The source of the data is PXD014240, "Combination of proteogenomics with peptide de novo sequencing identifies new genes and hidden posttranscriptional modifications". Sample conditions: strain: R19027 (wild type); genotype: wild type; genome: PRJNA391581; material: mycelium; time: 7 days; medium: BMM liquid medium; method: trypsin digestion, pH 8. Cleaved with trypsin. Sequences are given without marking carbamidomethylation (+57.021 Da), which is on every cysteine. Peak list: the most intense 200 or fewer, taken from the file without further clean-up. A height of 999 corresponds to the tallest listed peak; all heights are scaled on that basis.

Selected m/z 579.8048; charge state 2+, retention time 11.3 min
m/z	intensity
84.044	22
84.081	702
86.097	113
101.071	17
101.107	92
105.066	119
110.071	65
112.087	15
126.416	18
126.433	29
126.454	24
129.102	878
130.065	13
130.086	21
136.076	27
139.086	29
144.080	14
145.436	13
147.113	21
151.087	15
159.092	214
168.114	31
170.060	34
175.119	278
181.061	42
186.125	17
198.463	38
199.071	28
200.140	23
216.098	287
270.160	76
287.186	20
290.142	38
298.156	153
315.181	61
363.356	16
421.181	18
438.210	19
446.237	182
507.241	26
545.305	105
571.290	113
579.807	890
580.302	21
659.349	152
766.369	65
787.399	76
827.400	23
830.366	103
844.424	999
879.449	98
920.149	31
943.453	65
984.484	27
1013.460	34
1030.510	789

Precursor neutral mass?
Result 1157.595 Da; calc: (m/z − 1.00728) × 2.

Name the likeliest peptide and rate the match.
KWGQNVGVDR 0.99

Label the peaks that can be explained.
y1 175.119, y2 290.142, y4 446.237, y5 545.305, y6 659.349, y7 787.399, y8 844.424, y9 1030.510, b2 315.181, b9 984.484, y8-NH3 827.400, y9-NH3 1013.460, y9-NH3++ 507.241, b2-NH3 298.156, a1 101.107, a2 287.186, prec-NH3++ 571.290, prec++ 579.807, immonium Q-NH3 84.044, immonium K-NH3 84.081, immonium Q 101.071, immonium R-NH3 112.087, immonium W 159.092